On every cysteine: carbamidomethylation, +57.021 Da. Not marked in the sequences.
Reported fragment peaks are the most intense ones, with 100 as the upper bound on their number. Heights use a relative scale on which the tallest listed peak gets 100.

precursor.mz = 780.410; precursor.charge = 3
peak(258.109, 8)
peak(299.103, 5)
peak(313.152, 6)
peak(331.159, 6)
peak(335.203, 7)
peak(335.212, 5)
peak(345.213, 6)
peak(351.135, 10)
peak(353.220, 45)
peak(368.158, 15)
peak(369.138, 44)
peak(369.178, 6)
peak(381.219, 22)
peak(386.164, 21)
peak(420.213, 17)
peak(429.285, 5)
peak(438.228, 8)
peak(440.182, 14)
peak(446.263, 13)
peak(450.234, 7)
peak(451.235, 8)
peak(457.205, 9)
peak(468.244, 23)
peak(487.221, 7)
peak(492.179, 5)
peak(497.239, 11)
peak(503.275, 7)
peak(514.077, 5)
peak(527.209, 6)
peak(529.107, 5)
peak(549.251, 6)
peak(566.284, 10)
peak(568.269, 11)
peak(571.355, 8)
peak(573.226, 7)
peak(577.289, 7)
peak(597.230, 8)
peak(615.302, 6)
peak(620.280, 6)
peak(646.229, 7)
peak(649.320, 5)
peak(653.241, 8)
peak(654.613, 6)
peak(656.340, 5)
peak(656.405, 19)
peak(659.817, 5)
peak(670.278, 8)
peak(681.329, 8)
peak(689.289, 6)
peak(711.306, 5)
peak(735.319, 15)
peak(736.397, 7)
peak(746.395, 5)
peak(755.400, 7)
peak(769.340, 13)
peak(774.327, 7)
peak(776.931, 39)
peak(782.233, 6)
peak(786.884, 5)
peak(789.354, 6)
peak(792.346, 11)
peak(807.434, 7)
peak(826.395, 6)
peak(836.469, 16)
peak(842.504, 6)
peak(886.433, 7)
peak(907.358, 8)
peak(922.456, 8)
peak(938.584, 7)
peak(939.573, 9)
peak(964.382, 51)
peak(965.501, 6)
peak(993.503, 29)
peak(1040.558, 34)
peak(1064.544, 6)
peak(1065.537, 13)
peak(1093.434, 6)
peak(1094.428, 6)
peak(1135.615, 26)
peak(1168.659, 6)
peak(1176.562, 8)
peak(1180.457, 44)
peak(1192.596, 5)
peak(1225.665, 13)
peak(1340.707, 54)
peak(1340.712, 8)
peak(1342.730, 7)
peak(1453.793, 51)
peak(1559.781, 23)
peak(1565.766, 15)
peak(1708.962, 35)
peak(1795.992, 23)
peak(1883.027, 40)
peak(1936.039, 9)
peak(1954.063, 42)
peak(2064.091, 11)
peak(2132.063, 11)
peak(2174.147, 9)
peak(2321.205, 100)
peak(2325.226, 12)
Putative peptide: QEQASSGVVIN(deam)GTEPGKPITPTK (99%)
Calculated monoisotopic mass: 2338.2016 Da | Share of listed intensity explained: 37% | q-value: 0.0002 | Measured neutral mass: 2338.208 Da | Order not shown by the fragments: Q1-E2, G7-V8, T13-E14, P15-K17, P18-I19, P21-K23
Fragment ions:
* 258.109 = b2
* 331.159 = int(SSGV)
* 345.213 = y3
* 368.158 = b3-H2O
* 369.138 = b3-NH3
* 386.164 = b3
* 440.182 = b4-NH3
* 446.263 = y4
* 457.205 = b4
* 527.209 = b5-NH3
* 656.405 = y6
* 670.278 = b7-H2O
* 769.340 = b8-H2O
* 776.931 = y15(2+)
* 886.433 = b9
* 938.584 = y9
* 1168.659 = y11
* 1225.665 = y12
* 1340.707 = y13
* 1453.793 = y14
* 1708.962 = y17
* 1795.992 = y18
* 1883.027 = y19
* 1936.039 = y20-H2O
* 1954.063 = y20
* 2064.091 = y21-H2O

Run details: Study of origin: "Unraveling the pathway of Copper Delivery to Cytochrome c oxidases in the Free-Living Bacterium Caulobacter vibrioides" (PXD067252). Sample source (organism): Caulobacter vibrioides NA1000. Recorded for this sample: strain: NA1000; material: whole cells. Proteins were cut into peptides with trypsin. MS/MS acquired on timsTOF Pro.